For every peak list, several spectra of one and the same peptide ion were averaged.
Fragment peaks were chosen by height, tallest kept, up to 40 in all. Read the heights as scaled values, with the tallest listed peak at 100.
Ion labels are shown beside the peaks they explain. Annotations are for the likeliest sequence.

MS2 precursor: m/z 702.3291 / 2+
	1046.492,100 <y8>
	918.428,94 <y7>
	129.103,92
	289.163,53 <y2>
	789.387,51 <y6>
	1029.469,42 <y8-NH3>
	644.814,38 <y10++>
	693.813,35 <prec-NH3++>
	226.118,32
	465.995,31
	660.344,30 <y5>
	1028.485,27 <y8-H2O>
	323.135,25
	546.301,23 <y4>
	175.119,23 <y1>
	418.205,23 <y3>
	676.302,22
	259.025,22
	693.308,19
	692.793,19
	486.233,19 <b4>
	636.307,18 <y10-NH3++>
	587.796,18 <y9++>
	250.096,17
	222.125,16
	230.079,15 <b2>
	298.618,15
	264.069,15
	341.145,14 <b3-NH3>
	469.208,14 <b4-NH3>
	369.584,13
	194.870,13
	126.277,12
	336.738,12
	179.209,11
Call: DNKQEENKENR (very high)
Formula: C54H90N20O24 | Bond coverage: 10 of 10 | Source protein: Filaggrin (FLG, P20930) | Position in protein: 112-122 | Residues the ladder does not order: none

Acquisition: Organism: Homo sapiens. Peptides were fragmented with HCD.